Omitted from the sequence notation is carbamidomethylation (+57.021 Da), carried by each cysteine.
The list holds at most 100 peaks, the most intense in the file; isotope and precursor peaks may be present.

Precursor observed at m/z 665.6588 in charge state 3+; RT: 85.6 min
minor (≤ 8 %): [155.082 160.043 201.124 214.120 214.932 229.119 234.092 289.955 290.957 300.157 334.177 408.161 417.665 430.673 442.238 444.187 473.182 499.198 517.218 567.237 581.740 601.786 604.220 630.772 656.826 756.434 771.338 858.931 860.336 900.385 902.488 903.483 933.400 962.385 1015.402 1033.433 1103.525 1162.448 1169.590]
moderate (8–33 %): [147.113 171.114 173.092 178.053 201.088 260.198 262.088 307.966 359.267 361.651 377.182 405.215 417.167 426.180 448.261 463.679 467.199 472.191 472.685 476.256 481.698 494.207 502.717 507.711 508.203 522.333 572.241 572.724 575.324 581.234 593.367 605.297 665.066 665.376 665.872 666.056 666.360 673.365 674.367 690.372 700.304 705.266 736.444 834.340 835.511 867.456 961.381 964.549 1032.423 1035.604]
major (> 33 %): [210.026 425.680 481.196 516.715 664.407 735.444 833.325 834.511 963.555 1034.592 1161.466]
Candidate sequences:
* TCGRDDQQAEVAAAYVLK - 99%
Mods: only the fixed ones
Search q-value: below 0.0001
Residues the ladder does not order: T1-C2, G3-D6
Marked peaks: 735.444 = y7, 834.511 = y8, 833.325 = b7, 481.196 = b8^2, 963.555 = y9, 516.715 = b9^2, 1034.592 = y10, 1161.466 = b10, 508.203 = b9-NH3^2, 481.698 = b8^2 isotope, 705.266 = b6, 736.444 = y7 isotope, 260.198 = y2, 581.234 = b10^2, 593.367 = y5, 961.381 = b8, 835.511 = y8 isotope, 472.685 = b8-NH3^2, 472.191 = b8-H2O^2, 201.088 = int(AE), 964.549 = y9 isotope, 522.333 = y4, 1032.423 = b9, 417.167 = b7^2, 262.088 = b2, 572.724 = b10-NH3^2, 359.267 = y3, 405.215 = int(AAYV), 507.711 = b9-H2O^2, 867.456 = y16^2, 173.092 = int(AE-CO), 147.113 = y1, 171.114 = int(VA), 1035.604 = y10 isotope, 377.182 = int(AAAY), 444.187 = int(GRDD), 630.772 = b11^2, 1033.433 = b9 isotope, 581.740 = b10^2 isotope, 334.177 = int(AYV), 201.124 = int(EV-CO), 473.182 = b8-NH3^2 isotope, 517.218 = b9^2 isotope, 229.119 = int(EV), 300.157 = int(AEV), 1015.402 = b9-NH3, 858.931 = y16-NH3^2, 962.385 = b8 isotope, 408.161 = b7-H2O^2, 234.092 = a2, 214.120 = int(AAA), 417.665 = b7^2 isotope

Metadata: Protease for the digest: trypsin. Source instrument: Q Exactive.